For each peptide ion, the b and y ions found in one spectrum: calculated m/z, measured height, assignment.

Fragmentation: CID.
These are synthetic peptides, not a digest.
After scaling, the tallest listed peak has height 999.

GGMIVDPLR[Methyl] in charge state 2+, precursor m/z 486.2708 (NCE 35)
189.135 20 y1
246.091 170 b3
302.219 10 y2
359.175 470 b4
363.729 60 y6++
399.271 170 y3
429.249 100 y7++
457.760 10 y8++
458.243 529 b5
514.298 659 y4
573.270 110 b6
613.367 999 y5
726.451 190 y6
783.407 20 b8

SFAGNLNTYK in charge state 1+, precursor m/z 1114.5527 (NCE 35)
363.166 40 b4
411.224 140 y3
477.209 60 b5
525.267 689 y4
590.293 260 b6
638.351 420 y5
704.336 120 b7
752.394 430 y6
805.384 220 b8
809.415 729 y7
880.452 999 y8
968.447 250 b9
1027.521 80 y9

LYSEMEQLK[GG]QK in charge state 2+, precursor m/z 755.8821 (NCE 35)
275.171 60 y2
277.155 60 b2
364.187 40 b3
379.730 20 y5++
444.251 20 y6++
493.229 80 b4
509.771 70 y7++
517.309 350 y3
574.292 40 y8++
617.808 639 y9++
618.800 50 b9++
624.270 100 b5
630.393 260 y4
682.829 240 b10++
699.340 999 y10++
881.371 80 b7
887.495 260 y6
994.455 150 b8
1018.535 170 y7
1147.578 60 y8
1234.610 190 y9
1236.593 120 b9
1364.651 80 b10

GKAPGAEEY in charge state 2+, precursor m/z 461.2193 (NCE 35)
182.081 509 y1
186.124 430 b2
257.161 330 b3
311.124 110 y2
354.214 90 b4
370.682 160 b8++
411.235 40 b5
432.709 20 y8++
440.166 190 y3
482.272 340 b6
511.203 30 y4
568.225 100 y5
611.315 350 b7
665.278 999 y6
736.315 749 y7
740.357 879 b8

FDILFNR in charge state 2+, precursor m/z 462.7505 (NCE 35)
175.119 20 y1
263.103 470 b2
289.162 140 y2
331.703 100 y5++
376.187 559 b3
436.230 999 y3
489.271 310 b4
549.314 969 y4
636.339 80 b5
662.398 919 y5
750.382 10 b6
777.425 80 y6

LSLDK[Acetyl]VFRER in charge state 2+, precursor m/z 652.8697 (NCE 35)
201.123 10 b2
304.162 40 y2
429.234 20 b4
438.756 999 y6++
460.263 20 y3
496.270 70 y7++
552.812 50 y8++
565.814 10 b9++
596.328 70 y9++
599.340 20 b5
607.331 30 y4
698.408 10 b6
706.399 20 y5
876.505 10 y6
1001.578 50 b8
1130.620 210 b9

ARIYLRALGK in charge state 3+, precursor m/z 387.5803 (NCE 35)
147.113 39 y1
204.134 39 y2
228.146 26 b2
309.192 26 b5++
317.218 26 y3
341.230 26 b3
410.756 26 y7++
422.761 105 b7++
467.298 66 y8++
479.303 329 b8++
504.293 39 b4
507.814 999 b9++
617.377 26 b5

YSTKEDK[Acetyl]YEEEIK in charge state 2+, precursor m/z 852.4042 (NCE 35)
260.197 90 y2
352.150 10 b3
389.239 70 y3
447.714 20 b7++
480.245 50 b4
518.282 220 y4
593.767 20 b9++
609.288 200 b5
647.325 180 y5
658.288 60 b10++
676.833 420 y10++
722.809 200 b11++
724.315 340 b6
727.357 789 y11++
770.872 320 y12++
779.351 50 b12++
810.388 400 y6
894.420 220 b7
980.494 599 y7
1057.484 190 b8
1095.521 719 y8
1186.526 260 b9
1224.563 999 y9
1315.569 150 b10
1352.658 130 y10
1444.611 400 b11
1453.706 70 y11
1540.738 30 y12
1557.696 260 b12

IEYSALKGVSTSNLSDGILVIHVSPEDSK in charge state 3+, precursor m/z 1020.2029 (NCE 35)
349.172 20 y3
381.187 10 y7++
406.197 30 b3
431.737 10 b8++
449.717 90 y8++
478.214 20 y4
493.229 10 b4
506.259 90 y9++
555.793 30 y10++
564.266 110 b5
575.267 300 y5
612.335 50 y11++
662.299 420 y6
668.877 20 y12++
675.849 20 b13++
677.350 110 b6
697.388 210 y13++
732.391 80 b14++
754.901 40 y14++
761.368 240 y7
775.907 20 b15++
798.417 40 y15++
805.445 100 b7
833.420 40 b16++
854.959 40 y16++
861.931 120 b17++
862.467 160 b8
898.427 559 y8
911.981 80 y17++
918.473 80 b18++
955.497 130 y18++
961.535 300 b9
975.015 90 b19++
1006.021 130 y19++
1011.511 380 y9
1024.549 20 b20++
1048.567 80 b10
1049.537 220 y20++
1081.091 30 b21++
1099.071 100 y21++
1110.579 260 y10
1127.582 749 y22++
1149.615 350 b11
1191.629 290 y23++
1199.155 490 b23++
1223.663 370 y11
1236.647 50 b12
1242.671 400 b24++
1248.171 100 y24++
1283.690 90 y25++
1291.197 40 b25++
1327.206 30 y26++
1336.747 40 y12
1350.690 50 b13
1355.719 110 b26++
1393.769 100 y13
1408.737 80 y27++
1413.232 999 b27++
1456.748 60 b28++
1463.774 60 b14
1508.796 30 y14
1550.806 20 b15
1595.828 60 y15
1665.833 140 b16
1708.912 10 y16
1722.854 30 b17
1822.954 10 y17
1835.938 40 b18

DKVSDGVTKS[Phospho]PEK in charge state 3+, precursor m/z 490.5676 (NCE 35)
147.113 34 y1
244.129 152 b2
276.155 51 y2
334.654 34 y5++
343.198 119 b3
373.208 406 y3
385.178 220 y6++
401.701 51 b8++
430.230 34 b4
434.712 34 y7++
463.223 745 y8++
465.748 85 b9++
520.737 34 y9++
540.207 102 y4
545.257 237 b5
549.247 85 b10++
564.253 779 y10++
597.774 17 b11++
602.278 136 b6
613.787 999 y11++
662.295 152 b12++
668.302 85 y5
677.834 34 y12++
701.346 119 b7
769.349 203 y6
802.394 34 b8

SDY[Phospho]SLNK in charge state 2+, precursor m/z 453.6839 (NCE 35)
147.113 60 y1
203.066 210 b2
261.156 310 y2
352.654 20 y5++
374.240 70 y3
410.168 90 y6++
446.096 160 b3
461.272 160 y4
533.128 60 b4
646.212 420 b5
704.302 999 y5
760.255 60 b6
819.328 80 y6

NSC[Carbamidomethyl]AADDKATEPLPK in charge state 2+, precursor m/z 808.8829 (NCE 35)
244.166 387 y2
357.250 41 y3
362.113 143 b3
433.150 61 b4
454.302 999 y4
467.190 61 b9++
499.779 41 y9++
504.187 82 b5
557.293 41 y10++
582.235 20 b11++
583.345 122 y5
592.812 20 y11++
619.214 163 b6
628.330 82 y12++
684.393 306 y6
687.304 41 b13++
708.345 693 y13++
734.241 224 b7
735.830 41 b14++
751.861 387 y14++
755.430 591 y7
862.336 61 b8
883.525 673 y8
933.373 224 b9
998.552 693 y9
1034.421 163 b10
1113.579 632 y10
1163.463 979 b11
1184.616 612 y11
1255.653 347 y12
1260.516 61 b12
1373.600 999 b13
1415.683 82 y13

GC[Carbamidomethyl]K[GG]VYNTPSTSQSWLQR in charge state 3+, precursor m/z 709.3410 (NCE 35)
218.059 10 b2
303.178 130 y2
409.219 30 y6++
416.262 230 y3
452.735 30 y7++
460.197 240 b3
469.213 100 b7++
503.259 70 y8++
517.740 30 b8++
546.775 20 y9++
559.266 250 b4
561.256 30 b9++
595.302 999 y10++
602.341 400 y4
611.780 50 b10++
645.826 260 y11++
655.296 80 b11++
689.373 509 y5
719.325 50 b12++
722.329 140 b5
762.841 100 b13++
784.379 370 y13++
817.432 200 y6
833.913 170 y14++
836.372 150 b6
855.881 120 b14++
904.464 240 y7
912.423 160 b15++
937.420 420 b7
954.982 90 y15++
976.452 90 b16++
1005.511 80 y8
1092.543 60 y9
1121.504 30 b9
1189.596 160 y10
1222.552 20 b10